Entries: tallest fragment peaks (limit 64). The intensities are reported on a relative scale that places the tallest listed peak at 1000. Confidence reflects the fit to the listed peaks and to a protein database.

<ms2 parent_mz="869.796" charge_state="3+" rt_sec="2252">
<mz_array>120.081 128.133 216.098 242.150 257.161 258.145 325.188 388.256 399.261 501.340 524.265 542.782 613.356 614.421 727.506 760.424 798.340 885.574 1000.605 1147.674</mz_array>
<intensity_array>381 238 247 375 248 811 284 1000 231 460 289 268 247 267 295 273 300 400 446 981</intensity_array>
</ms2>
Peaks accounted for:
388.256,y3
501.340,y4
614.421,y5
727.506,y6
885.574,y8
1000.605,y9
1147.674,y10
257.161,y2-H2O
258.145,y2-NH3
216.098,int SQ
242.150,int QL
120.081,imm. F
Putative IDs: {"GTEGSMATVGLSQQLFDSALLLLQK": "highly likely"}
Modified residues: none
Formula: C114H191N29O38S
Theoretical neutral mass: 2606.3626 Da
Backbone bonds with an ion: 7 of 24
Measured neutral mass: 2606.366 Da
Specificity: one end was not made by the enzyme

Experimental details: Species: Homo sapiens. Sample conditions: material: sputum. Protein digestion was performed with trypsin. The data come from Q Exactive HF.